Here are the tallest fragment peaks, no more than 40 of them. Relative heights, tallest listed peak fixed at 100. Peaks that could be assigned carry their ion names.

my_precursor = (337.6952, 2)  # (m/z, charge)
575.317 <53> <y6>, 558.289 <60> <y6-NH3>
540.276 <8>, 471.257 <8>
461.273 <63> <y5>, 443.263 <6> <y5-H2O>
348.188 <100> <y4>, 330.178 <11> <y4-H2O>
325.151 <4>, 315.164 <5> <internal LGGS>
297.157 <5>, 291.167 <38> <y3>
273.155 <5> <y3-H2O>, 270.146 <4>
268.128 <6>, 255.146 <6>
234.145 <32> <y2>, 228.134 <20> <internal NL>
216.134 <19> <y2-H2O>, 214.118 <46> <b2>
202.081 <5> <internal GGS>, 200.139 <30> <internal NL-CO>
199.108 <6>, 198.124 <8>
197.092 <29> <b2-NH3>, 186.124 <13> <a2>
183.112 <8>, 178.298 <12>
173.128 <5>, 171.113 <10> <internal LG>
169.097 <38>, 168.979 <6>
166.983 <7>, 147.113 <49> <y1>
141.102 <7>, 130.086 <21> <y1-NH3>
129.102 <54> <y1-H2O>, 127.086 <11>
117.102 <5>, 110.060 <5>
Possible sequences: {"VNLGGSK": "near certain"}
Elemental formula: C28H51N9O10
Mass error: -0.1 ppm
Explained intensity: 81%
Backbone bonds with an ion: 6 of 6
Protein match: Keratin, type II cytoskeletal 1 (KRT1, P04264)
Taxon: Homo sapiens
Neutral mass: 673.376 Da

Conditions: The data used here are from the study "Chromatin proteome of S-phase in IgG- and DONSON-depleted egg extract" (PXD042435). Material from Xenopus laevis was analysed. Chromatin isolated, run 1 cm on 5-20% gradient gel, cut into 10 bands, in-gel trypsin digestion, nano LC-MS/MS 30 min gradient on Orbitrap Fusion Lumos, data-dependent acquisition. Recorded for this sample: material: egg extract replicating chromatin; fraction: band 04. Proteins were digested with trypsin. The spectra were recorded on Orbitrap Fusion Lumos.